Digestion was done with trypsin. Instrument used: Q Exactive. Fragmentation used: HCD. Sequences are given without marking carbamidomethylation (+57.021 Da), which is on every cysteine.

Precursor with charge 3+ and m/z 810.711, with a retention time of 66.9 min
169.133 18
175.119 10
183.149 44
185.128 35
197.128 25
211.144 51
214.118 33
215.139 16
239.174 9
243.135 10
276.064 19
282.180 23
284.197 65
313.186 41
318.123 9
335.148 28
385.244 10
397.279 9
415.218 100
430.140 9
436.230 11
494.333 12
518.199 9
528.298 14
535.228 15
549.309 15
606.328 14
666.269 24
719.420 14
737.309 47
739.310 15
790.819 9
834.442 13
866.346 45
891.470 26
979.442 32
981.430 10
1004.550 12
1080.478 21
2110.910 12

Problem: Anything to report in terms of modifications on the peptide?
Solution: Nope.

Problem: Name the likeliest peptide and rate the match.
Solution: LGHQLGIDGLCDATLEAMAECR
Match confidence: 99%

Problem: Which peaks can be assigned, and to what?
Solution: 175.119 = y1 +R, 335.148 = y2 +C, 535.228 = y4 +AE, 666.269 = y5 +M, 737.309 = y6 +A, 866.346 = y7 +E, 979.442 = y8 +L, 1080.478 = y9 +T, 436.230 = b4, 549.309 = b5 +L, 606.328 = b6 +G, 719.420 = b7 +I, 834.442 = b8 +D, 891.470 = b9 +G, 1004.550 = b10 +L, 318.123 = y2-NH3, 518.199 = y4-NH3, 284.197 = LGI internal, 415.218 = ATLE internal

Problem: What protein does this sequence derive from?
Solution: Homeotic protein female sterile (MMYC01_204041, A0A175W5W6), residues 136 to 157.

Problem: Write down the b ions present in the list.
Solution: b4, b5, b6, b7, b8, b9 and b10.